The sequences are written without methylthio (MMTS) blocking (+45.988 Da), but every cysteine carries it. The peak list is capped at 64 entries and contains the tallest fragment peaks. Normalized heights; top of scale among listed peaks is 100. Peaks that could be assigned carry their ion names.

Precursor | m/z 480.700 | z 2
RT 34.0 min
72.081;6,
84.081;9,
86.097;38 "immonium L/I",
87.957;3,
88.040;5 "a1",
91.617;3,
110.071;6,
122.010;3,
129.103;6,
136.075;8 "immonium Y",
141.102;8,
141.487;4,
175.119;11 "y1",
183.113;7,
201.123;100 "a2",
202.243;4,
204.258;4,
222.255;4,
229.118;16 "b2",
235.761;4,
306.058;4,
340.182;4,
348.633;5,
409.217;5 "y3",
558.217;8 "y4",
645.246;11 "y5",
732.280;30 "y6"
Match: DLSSCAYR [0.99]
PTMs: only the fixed ones | Intensity explained: 74% | Species: Diaphorina citri | Precursor neutral mass: 959.385 Da | Residues the ladder does not order: D1-L2, A6-Y7

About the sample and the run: Source organism: Diaphorina citri. The proteins underwent trypsin digestion. Spectra were acquired on Q Exactive.